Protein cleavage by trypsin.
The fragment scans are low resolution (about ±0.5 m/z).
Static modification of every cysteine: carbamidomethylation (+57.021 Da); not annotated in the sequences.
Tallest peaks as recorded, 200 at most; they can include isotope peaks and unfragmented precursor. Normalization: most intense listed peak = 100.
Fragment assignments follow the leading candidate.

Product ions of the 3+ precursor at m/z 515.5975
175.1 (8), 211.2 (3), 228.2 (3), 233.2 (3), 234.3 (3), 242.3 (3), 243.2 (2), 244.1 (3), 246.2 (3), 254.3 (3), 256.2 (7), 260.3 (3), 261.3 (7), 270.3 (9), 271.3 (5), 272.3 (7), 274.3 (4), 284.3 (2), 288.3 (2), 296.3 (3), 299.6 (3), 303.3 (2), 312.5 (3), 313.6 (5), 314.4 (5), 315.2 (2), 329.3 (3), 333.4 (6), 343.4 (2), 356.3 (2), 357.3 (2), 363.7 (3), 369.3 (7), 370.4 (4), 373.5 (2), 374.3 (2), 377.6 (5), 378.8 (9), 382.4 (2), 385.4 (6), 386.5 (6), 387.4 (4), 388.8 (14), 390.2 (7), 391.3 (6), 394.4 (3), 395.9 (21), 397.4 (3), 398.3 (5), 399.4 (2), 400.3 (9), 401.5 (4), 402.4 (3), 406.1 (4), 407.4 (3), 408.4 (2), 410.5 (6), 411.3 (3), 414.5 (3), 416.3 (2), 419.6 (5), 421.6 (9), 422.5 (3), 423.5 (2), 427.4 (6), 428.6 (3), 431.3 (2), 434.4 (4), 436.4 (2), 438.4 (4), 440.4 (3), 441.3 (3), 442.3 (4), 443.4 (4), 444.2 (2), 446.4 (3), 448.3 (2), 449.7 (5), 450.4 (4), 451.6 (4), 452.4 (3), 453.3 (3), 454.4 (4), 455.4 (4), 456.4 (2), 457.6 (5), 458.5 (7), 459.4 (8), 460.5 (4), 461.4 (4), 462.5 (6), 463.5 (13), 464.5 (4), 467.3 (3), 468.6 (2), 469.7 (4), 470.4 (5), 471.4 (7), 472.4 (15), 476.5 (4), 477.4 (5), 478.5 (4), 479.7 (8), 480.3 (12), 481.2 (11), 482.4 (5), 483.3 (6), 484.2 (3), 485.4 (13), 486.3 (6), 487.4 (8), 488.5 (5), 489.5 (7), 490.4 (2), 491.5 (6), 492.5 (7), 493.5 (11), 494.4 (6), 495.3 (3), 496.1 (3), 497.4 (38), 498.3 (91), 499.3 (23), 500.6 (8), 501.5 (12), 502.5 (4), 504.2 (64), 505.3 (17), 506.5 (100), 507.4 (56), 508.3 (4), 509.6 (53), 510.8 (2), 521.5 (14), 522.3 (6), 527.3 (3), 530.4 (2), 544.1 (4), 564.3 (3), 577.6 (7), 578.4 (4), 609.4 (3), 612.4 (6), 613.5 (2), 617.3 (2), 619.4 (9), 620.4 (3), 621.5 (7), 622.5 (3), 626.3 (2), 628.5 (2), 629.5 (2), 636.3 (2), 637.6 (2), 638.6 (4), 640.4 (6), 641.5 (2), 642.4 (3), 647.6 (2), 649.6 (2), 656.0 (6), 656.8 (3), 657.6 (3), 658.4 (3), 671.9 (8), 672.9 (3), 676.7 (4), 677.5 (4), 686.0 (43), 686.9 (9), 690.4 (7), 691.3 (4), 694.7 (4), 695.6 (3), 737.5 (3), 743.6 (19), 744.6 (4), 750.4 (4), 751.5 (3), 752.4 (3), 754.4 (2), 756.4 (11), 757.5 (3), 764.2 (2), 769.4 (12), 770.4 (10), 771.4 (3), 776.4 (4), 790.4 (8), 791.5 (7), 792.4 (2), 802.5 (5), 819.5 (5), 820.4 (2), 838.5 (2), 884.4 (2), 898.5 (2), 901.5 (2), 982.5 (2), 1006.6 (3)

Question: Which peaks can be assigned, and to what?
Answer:
175.1 y1 +R
504.2 y4 +LSE
619.4 y5 +D
270.3 b4(2+)
626.3 b5 +S
754.4 b6 +Q
521.5 b9(2+) +TAD
686.0 b12(2+) +LSE
509.6 precursor-H2O(3+)
505.3 y4 13C
620.4 y5 13C

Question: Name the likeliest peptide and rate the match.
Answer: RRPESQTADLSER, 0.99

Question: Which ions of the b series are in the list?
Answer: b4, b5, b6, b9 and b12.

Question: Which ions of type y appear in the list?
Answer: y1, y4 and y5.

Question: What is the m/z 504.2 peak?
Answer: What appears at m/z 504.2 is y4, namely the last 4 residues (LSER), charge 1+.

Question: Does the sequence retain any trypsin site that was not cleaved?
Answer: 1: after R1.